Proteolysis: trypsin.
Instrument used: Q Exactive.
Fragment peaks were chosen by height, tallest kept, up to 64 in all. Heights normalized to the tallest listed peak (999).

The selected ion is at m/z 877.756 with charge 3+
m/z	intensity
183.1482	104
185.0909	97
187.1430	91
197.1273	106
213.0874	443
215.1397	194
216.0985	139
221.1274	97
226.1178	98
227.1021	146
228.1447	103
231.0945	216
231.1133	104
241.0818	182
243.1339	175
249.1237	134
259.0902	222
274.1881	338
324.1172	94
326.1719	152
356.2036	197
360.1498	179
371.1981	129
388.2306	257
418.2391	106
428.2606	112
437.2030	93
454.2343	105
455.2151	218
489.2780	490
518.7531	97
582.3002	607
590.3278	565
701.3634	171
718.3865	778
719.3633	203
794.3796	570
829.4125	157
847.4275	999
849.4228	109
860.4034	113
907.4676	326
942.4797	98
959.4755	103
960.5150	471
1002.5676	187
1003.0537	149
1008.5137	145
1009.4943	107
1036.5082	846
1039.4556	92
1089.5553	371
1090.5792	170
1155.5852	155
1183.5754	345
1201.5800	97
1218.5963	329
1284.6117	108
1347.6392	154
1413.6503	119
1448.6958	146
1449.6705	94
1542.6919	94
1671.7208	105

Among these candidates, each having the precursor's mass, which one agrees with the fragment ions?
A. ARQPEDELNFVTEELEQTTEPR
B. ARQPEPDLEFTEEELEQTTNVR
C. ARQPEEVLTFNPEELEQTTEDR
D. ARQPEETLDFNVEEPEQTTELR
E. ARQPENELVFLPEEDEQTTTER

Selected: B, ARQPEPDLEFTEEELEQTTNVR. A count of matched b and y ions gives 4 for A, 23 for B, 3 for C, 3 for D and 3 for E.

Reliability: 99%
What each peak is: y7 = 847.4275 | b9 = 1036.5082 | y6 = 718.3865 | b5 = 582.3002 | b7 = 794.3796 | y5 = 590.3278 | y4 = 489.2780 | y8 = 960.5150 | int PD = 213.0874 | y9 = 1089.5553 | b10 = 1183.5754 | y2 = 274.1881 | y10 = 1218.5963 | b8 = 907.4676 | y3 = 388.2306 | int EE = 259.0902 | int EPDL = 455.2151 | b3 = 356.2036 | int LE-CO = 215.1397 | int EE-H2O = 241.0818 | int LE = 243.1339 | y6-NH3 = 701.3634 | y7-H2O = 829.4125 | a10 = 1155.5852 | y11 = 1347.6392 | int PDL = 326.1719 | y12 = 1448.6958 | int PE = 227.1021 | a9 = 1008.5137 | int TN = 216.0985 | int FT = 249.1237 | y3-NH3 = 371.1981 | b12 = 1413.6503 | b11 = 1284.6117 | b8++ = 454.2343 | int FT-H2O = 231.1133 | b2 = 228.1447 | int QP = 226.1178 | int PD-CO = 185.0909 | int FT-CO = 221.1274 | y10-NH3 = 1201.5800 | b9++ = 518.7531 | b13 = 1542.6919